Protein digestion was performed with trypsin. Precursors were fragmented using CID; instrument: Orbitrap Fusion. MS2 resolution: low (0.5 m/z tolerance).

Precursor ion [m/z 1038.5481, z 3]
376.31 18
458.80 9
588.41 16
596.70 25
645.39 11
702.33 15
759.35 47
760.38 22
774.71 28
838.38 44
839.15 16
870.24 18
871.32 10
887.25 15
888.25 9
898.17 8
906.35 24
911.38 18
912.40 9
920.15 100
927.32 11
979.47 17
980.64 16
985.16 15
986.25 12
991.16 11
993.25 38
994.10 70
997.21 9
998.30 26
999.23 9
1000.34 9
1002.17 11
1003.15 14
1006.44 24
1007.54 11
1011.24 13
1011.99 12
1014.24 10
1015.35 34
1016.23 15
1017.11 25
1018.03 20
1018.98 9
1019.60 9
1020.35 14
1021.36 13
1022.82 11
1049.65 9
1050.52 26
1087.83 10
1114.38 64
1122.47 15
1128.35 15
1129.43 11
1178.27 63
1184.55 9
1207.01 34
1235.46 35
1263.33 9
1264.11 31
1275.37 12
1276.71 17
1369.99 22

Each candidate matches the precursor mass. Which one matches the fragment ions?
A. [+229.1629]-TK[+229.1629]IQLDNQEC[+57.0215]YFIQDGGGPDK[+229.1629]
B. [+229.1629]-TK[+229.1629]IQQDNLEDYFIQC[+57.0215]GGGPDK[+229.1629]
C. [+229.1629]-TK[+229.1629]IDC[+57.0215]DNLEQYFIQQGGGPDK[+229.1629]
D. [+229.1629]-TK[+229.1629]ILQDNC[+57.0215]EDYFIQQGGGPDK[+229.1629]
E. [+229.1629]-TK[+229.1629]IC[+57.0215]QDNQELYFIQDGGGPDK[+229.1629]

C, which is [+229.1629]-TK[+229.1629]IDC[+57.0215]DNLEQYFIQQGGGPDK[+229.1629]. A count of matched b and y ions gives 12 for A, 10 for B, 23 for C, 19 for D and 13 for E.

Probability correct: 0.99
Peak identities: y1 = 376.31, b4++ = 458.80, y3 = 588.41, y4 = 645.39, y5 = 702.33, y6 = 759.35, y6 iso1 = 760.38, b10++ = 838.38, y7 = 887.25, y7 iso1 = 888.25, b11++ = 920.15, b12++ = 993.25, y8 = 1015.35, y8 iso1 = 1016.23, y16++ = 1019.60, b13++ = 1050.52, b14++ = 1114.38, b15++ = 1178.27, b16++ = 1207.01, b17++ = 1235.46, b18++ = 1264.11, b20++ = 1369.99